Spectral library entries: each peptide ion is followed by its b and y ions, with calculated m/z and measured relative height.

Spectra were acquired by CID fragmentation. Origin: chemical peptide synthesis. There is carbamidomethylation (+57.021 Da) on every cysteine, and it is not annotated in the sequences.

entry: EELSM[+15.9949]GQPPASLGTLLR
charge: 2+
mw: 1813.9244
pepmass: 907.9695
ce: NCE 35
mz: [1024.615, 791.324, 559.356, 759.472, 1209.695, 778.927, 672.440, 722.385, 927.562, 1056.467, 1256.583, 1152.674, 1356.730, 1640.820, 663.265, 1143.499]
i: [100, 22, 8, 7, 6, 5, 4, 4, 3, 3, 3, 2, 2, 2, 1, 1]
ion: ["y10", "b7", "y5", "y7", "y12", "y15++", "y6", "y14++", "y9", "b10", "b12", "y11", "y13", "b16", "b6", "b11"]

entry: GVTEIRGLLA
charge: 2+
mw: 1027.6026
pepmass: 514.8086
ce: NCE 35
mz: [470.285, 826.478, 436.764, 203.139, 500.271, 656.373, 413.743, 872.520, 642.430, 529.346, 771.472, 373.245, 321.719, 486.298, 939.562, 387.187, 713.394, 258.145]
i: [100, 41, 31, 14, 13, 9, 7, 7, 6, 5, 5, 4, 3, 3, 3, 2, 2, 1]
ion: ["b9++", "b8", "y8++", "y2", "b5", "b6", "b8++", "y8", "y6", "y5", "y7", "y4", "y6++", "y9++", "b9", "b4", "b7", "b3"]

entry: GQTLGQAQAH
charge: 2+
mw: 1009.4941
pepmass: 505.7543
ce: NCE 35
mz: [611.290, 825.421, 724.374, 426.210, 413.214, 400.219, 287.135, 186.087, 355.172, 554.268, 585.299, 457.241, 656.336, 227.114, 784.395, 477.244, 855.432]
i: [100, 60, 47, 26, 25, 21, 19, 15, 15, 13, 9, 8, 8, 6, 6, 4, 4]
ion: ["y6", "y8", "y7", "y4", "y8++", "b4", "b3", "b2", "y3", "y5", "b6", "b5", "b7", "y2", "b8", "y9++", "b9"]

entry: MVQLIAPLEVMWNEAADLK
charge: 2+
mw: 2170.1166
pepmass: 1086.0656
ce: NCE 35
mz: [1515.751, 1586.788, 656.380, 585.343, 946.463, 1077.503, 1176.572, 472.259, 760.384, 1225.668, 1305.614, 995.559, 1411.748, 1699.872, 359.175, 1796.907, 866.517, 971.011, 1725.870, 1911.934, 446.261, 517.298, 646.341, 1094.628, 1418.698, 1525.791, 1654.833, 1812.956, 375.224, 753.433, 758.379]
i: [100, 68, 24, 16, 14, 13, 12, 9, 9, 9, 8, 7, 7, 7, 5, 4, 3, 3, 3, 3, 2, 2, 2, 2, 2, 2, 2, 2, 1, 1, 1]
ion: ["y13", "y14", "b6", "b5", "y8", "y9", "y10", "b4", "y7", "b11", "y11", "b9", "b12", "y15", "b3", "b16", "b8", "y17++", "b15", "b17", "y4", "y5", "y6", "b10", "y12", "b13", "b14", "y16", "y3", "b7", "y13++"]

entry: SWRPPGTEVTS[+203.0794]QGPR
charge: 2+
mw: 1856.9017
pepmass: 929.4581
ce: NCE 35
mz: [1428.697, 911.437, 430.220, 947.479, 714.852, 1234.591, 885.942, 792.902, 1331.644, 1010.505, 274.119, 782.394, 1076.522, 1111.553, 272.172, 329.193, 457.252, 848.411, 1177.570, 1401.664, 1529.723, 1586.745, 1683.797, 456.222, 556.280, 666.326, 681.347, 793.876, 842.402]
i: [100, 50, 40, 16, 15, 12, 9, 6, 5, 4, 3, 3, 3, 3, 2, 2, 2, 2, 2, 2, 2, 2, 2, 1, 1, 1, 1, 1, 1]
ion: ["y12", "b8", "b3", "y7", "y12++", "y10", "y14++", "y13++", "y11", "b9", "b2", "b7", "y8", "b10", "y2", "y3", "y4", "y6", "y9", "b11", "b12", "b13", "b14", "b8++", "b10++", "y11++", "b6", "b13++", "b14++"]

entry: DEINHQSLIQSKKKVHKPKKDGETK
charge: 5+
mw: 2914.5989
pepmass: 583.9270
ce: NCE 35
mz: [660.397, 622.702, 697.909, 245.077, 727.102, 217.616, 248.160, 769.788, 451.751, 704.396, 747.094, 815.475, 434.225, 549.251, 902.494]
i: [100, 75, 75, 50, 50, 38, 38, 38, 25, 25, 25, 25, 12, 12, 12]
ion: ["y17+++", "y16+++", "y12++", "b2", "y19+++", "y4++", "y2", "y20+++", "y8++", "b18+++", "b19+++", "y21+++", "y4", "y5", "y8"]

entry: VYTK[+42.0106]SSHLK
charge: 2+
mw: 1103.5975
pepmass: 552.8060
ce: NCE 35
mz: [842.473, 421.740, 503.272, 571.320, 741.425, 958.499, 263.139, 534.292, 484.288, 845.415, 371.216, 260.197, 364.187, 397.256, 1005.536, 621.324, 242.648]
i: [100, 67, 50, 29, 24, 19, 18, 15, 11, 11, 10, 8, 6, 6, 6, 2, 1]
ion: ["y7", "y7++", "y8++", "y5", "y6", "b8", "b2", "b4", "y4", "b7", "y6++", "y2", "b3", "y3", "y8", "b5", "y4++"]